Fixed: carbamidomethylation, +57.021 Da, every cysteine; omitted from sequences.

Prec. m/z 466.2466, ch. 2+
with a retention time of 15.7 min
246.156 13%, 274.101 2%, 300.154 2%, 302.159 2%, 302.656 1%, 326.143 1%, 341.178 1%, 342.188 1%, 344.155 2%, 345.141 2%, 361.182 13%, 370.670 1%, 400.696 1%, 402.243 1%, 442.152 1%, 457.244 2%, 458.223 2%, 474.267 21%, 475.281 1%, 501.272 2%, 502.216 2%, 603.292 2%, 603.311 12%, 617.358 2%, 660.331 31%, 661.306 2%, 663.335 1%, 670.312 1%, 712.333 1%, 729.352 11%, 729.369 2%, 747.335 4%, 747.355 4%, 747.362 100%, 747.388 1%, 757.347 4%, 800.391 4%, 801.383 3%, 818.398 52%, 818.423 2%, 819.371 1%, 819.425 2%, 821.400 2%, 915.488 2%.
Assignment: LASGEIDAR 99%
Error: +1.7 ppm | Bonds covered: 7 of 8 | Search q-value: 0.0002 | Source protein: Carboxypeptidase G2 (CCNA_01677, A0A0H3C8N3) | Location: 397-405 | Protein's organism: Caulobacter vibrioides
Matched peaks: 246.16 [y2], 361.18 [y3], 474.27 [y4], 603.31 [y5], 302.16 [y5²⁺], 660.33 [y6], 747.36 [y7], 818.40 [y8], 458.22 [b5], 344.16 [y3-NH3], 729.35 [y7-H2O], 800.39 [y8-H2O], 400.70 [y8-H2O²⁺], 457.24 [precursor-H2O²⁺], 274.10 [int SGE], 300.15 [int GEI], 345.14 [int ASGE]

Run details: Sample: Caulobacter vibrioides NA1000. Conditions of this sample: strain: NA1000; medium: PYE. The protease used was trypsin. Instrument = timsTOF Pro.